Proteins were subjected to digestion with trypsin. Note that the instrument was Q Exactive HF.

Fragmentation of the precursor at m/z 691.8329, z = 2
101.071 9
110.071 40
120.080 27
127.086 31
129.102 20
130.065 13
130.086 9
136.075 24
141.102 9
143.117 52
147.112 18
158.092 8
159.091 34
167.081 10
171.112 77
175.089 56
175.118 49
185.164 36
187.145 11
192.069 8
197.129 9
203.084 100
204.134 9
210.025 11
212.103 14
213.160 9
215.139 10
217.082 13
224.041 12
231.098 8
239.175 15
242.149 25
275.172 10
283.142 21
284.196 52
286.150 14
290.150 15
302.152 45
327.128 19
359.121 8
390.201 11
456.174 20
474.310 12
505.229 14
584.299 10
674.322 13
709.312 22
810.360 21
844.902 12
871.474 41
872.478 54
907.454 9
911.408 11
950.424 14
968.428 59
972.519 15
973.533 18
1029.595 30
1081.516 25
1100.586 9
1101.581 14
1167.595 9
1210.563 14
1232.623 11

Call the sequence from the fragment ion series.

Precursor (2+) at m/z 691.8329: neutral mass 1381.651 Da.

y series, read from the C-terminus, starting from water plus a proton (19.018):
y1 147.112: +128.094 = K
y2 204.134: +57.022 = G
y3 275.172: +71.038 = A
y4 390.201: +115.029 = D
y5 505.229: +115.028 = D
y7 709.312: +204.083 = a gap (could be F + G, in either order)
y8 810.360: +101.048 = T
y9 911.408: +101.048 = T
y10 968.428: +57.020 = G
y11 1081.516: +113.088 = L/I
Spacing between the final y ion and MH+: 301.14 = a stretch of undetermined residues

Series: b; read from: N-terminus; start: a proton (1.007):
b2 203.084: +202.077 = a gap (could be A + M, or C + V, or D + S, or T + T, in either order)
b3 302.152: +99.068 = V

These steps get as far as [202.077 Da]VLGTT[204.083 Da]DDAGK, leaving the gaps open. Mass does not tell L from I, so L stands for either.

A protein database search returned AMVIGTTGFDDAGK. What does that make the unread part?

AM accounts for the 202.077 gap (calc. 202.078).
GF accounts for the 204.083 gap (calc. 204.090).
Its calculated mass is 1381.655 Da, and the precursor gives 1381.651.

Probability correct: 99%
Labelled peaks: y1 +K at 147.112; y2 +G at 204.134; y3 +A at 275.172; y4 +D at 390.201; y5 +D at 505.229; y7 +GF at 709.312; y8 +T at 810.360; y9 +T at 911.408; y10 +G at 968.428; y11 +I at 1081.516; b2 +AM at 203.084; b3 +V at 302.152; y1-H2O at 129.102; y1-NH3 at 130.086; y10-H2O at 950.424; a2 at 175.089; internal-DDAG at 359.121; immonium F at 120.080
Apparently also in the isolation window: AVIVPNDEMQTPHYSVLR/3 at m/z 690.35, with b2 at 171.112; y1 at 175.118; b3 at 284.196; y7 at 871.474; y8 at 972.519; y9 at 1100.586